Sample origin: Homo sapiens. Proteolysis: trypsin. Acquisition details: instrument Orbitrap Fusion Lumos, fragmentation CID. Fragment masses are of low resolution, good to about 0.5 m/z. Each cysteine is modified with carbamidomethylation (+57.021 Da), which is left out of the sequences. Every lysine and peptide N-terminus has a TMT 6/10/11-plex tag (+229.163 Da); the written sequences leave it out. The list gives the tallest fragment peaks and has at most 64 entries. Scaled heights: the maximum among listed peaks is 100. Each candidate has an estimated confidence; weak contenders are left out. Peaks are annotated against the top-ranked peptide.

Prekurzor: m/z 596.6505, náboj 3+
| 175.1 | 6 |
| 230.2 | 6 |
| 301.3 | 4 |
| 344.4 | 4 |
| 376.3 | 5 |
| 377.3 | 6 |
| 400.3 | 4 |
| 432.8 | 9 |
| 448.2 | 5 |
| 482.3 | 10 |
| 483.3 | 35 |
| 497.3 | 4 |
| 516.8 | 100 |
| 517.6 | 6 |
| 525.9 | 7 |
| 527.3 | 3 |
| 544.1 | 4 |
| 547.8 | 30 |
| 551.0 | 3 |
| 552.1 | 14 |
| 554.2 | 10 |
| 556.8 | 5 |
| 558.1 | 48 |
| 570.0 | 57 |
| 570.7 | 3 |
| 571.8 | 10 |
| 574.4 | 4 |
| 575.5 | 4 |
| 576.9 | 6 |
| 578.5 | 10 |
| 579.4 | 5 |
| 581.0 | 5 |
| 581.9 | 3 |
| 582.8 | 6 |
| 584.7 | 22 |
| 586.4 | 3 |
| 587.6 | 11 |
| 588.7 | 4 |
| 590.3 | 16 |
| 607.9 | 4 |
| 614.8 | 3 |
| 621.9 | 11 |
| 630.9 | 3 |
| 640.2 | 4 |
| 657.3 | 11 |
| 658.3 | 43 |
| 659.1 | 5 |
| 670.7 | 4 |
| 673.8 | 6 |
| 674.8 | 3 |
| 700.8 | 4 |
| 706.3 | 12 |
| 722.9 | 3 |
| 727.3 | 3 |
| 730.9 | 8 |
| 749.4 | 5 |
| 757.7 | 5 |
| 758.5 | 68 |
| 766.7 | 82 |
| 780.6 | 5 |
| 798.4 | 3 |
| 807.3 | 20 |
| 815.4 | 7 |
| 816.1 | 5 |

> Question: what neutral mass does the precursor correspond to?
Mass (neutral) 1786.930 Da, computed as (m/z − 1.00728) × 3.

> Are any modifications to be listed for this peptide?
Yes. Modification(s): phosphorylation on S5.

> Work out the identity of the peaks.
ion	m/z
b5-H3PO4^2+	516.8
b10-H3PO4^2+	758.5
y6	658.3
b10^2+ or y7-H2O	807.3
b8^2+	706.3
b7-H3PO4^2+	621.9
b8-H3PO4^2+	657.3
b4^2+ or y10^3+	482.3
b3^2+	432.8
y1	175.1
y3	377.3
y6 M+1	659.1
y4	448.2
y10^2+	722.9

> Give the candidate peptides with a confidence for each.
NYKVS(+79.97)PLASDR (99%)

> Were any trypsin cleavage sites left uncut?
1; cleavage was missed after K3.

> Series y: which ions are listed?
y1, y3, y4, y6 and y10.

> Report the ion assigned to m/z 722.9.
At m/z 722.9 the ion is y10^2+, which denotes the last 10 residues (YKVSPLASDR), charge 2+.